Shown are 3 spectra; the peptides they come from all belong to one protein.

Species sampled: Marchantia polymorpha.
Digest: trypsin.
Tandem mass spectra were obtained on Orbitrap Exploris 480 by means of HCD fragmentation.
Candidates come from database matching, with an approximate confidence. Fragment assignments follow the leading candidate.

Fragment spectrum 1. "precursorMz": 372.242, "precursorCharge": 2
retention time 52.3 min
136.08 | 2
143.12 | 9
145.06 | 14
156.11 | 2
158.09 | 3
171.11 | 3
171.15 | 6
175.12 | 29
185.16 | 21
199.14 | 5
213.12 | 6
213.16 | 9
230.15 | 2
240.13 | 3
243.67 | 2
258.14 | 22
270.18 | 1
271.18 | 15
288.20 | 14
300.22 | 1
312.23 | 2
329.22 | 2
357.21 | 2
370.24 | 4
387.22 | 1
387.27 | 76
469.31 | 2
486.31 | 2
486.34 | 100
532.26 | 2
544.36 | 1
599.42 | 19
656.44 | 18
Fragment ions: 143.12: internal-GL-CO | 145.06: b2 | 158.09: y1-NH3 | 171.11: internal-GL | 171.15: internal-VV-CO | 175.12: y1 | 185.16: internal-LV-CO | 199.14: internal-VV | 213.16: internal-LV | 230.15: a3 | 240.13: b3-H2O | 243.67: y4 2+ | 258.14: b3 | 270.18: internal-GLV | 271.18: y2-NH3 | 288.20: y2 | 300.22: y5 2+ | 312.23: internal-LVV | 329.22: a4 | 357.21: b4 | 370.24: y3-NH3 | 387.27: y3 | 469.31: y4-NH3 | 486.34: y4 | 599.42: y5 | 656.44: y6
Assignment: SGLVVIR, 99%

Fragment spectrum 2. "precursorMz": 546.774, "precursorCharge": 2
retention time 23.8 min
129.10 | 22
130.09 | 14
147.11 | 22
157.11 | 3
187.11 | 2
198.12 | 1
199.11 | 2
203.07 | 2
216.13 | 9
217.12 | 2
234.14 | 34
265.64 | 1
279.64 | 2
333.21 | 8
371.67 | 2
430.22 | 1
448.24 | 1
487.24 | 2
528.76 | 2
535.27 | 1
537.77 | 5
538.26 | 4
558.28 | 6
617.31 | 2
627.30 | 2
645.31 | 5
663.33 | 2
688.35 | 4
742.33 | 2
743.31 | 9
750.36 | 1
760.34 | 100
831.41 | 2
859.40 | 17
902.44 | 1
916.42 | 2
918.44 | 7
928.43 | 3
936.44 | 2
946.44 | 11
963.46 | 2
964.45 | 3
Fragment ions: 129.10: y1-H2O | 130.09: y1-NH3 | 147.11: y1 | 187.11: internal-VS | 203.07: internal-SD | 216.13: y2-H2O | 217.12: y2-NH3 | 234.14: y2 | 279.64: b5 2+ | 333.21: y3 | 371.67: b7-H2O 2+ | 430.22: b3 | 448.24: y4 | 487.24: b4 | 535.27: y5 | 537.77: precursor-H2O 2+ | 538.26: precursor-NH3 2+ | 558.28: b5 | 617.31: a6 | 627.30: b6-H2O | 645.31: b6 | 663.33: y7 | 742.33: b7-H2O | 743.31: b7-NH3 | 750.36: y8 | 760.34: b7 | 831.41: a8 | 859.40: b8 | 918.44: a9 | 928.43: b9-H2O | 936.44: y9 | 946.44: b9
Assignment: RWSGASDVSK, 99%

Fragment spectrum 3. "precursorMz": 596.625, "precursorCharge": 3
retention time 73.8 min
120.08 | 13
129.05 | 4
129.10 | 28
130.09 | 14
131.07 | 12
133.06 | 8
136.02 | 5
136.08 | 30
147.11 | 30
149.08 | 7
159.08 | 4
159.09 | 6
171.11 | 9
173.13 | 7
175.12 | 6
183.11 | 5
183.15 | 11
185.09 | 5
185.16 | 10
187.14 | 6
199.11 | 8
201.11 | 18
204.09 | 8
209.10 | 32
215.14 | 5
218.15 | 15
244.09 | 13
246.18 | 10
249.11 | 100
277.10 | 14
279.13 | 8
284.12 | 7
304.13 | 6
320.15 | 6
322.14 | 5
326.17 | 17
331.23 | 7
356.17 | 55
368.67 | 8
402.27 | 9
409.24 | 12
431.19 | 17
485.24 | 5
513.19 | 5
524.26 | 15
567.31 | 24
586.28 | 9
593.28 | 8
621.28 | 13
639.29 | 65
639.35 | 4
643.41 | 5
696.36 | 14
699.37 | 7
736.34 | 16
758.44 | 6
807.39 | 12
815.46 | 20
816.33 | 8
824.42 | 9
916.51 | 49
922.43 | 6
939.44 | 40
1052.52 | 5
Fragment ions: 120.08: Imm-F | 129.10: y1-H2O | 130.09: y1-NH3 | 136.08: Imm-Y | 147.11: y1 | 159.08: internal-GT | 209.10: b2 | 244.09: internal-DQ | 246.18: y2 | 284.12: internal-PAD | 304.13: internal-GTY-H2O | 320.15: b6 2+ | 322.14: internal-GTY | 326.17: internal-DPL | 356.17: b3 | 368.67: b7 2+ | 409.24: y3 | 431.19: internal-FPAD | 524.26: b5 | 567.31: y5 | 621.28: b6-H2O | 639.29: b6 | 696.36: y6 | 736.34: b7 | 807.39: y7-NH3 | 824.42: y7 | 939.44: y8 | 1052.52: y9
Assignment: AHFPADPLDQEGTYVK, 99%

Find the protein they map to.
COP1-interacting protein 7 (AXG93_3544s1010, A0A176VPS5).